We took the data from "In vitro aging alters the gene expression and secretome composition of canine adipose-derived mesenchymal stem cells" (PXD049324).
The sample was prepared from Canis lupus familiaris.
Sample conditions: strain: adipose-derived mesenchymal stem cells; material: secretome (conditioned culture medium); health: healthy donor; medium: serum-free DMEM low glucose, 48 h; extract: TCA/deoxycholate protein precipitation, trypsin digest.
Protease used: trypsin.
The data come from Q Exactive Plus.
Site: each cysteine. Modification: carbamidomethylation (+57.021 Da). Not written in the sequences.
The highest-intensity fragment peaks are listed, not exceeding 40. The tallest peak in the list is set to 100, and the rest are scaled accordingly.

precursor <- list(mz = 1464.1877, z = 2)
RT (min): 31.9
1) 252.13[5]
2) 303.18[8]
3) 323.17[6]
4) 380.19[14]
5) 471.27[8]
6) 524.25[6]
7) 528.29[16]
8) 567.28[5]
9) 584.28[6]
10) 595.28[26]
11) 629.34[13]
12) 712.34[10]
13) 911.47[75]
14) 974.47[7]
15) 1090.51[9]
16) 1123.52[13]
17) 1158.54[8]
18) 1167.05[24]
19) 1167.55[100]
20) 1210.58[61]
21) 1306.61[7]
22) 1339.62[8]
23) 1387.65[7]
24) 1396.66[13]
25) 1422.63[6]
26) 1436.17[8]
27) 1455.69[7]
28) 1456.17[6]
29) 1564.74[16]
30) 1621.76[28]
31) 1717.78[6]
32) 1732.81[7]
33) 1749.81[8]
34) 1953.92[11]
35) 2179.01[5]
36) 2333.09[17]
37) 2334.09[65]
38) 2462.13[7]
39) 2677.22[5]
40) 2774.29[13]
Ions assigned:
- y3, 303.18
- y5, 471.27
- y6, 528.29
- y7, 629.34
- y10, 911.47
- y13, 1210.58
- y14, 1339.62
- y15, 1396.66
- y17, 1564.74
- y18, 1621.76
- y19, 1749.81
- y21, 1953.92
- y23, 2179.01
- y25, 2333.09
- y25²⁺, 1167.05
- b3, 252.13
- b5, 380.19
- b7, 524.25
- b8, 595.28
- b12, 974.47
- b15, 1306.61
- b20, 1717.78
- y25-NH3²⁺, 1158.54
- a8, 567.28
- internal PPGA, 323.17
- internal PGPQGF, 584.28
Best hit: GPPGASGAPGPQGFQGPAGEP(ox)GEPGQTGPAGAR
Est. probability: 70%
Observed mass: 2926.361 Da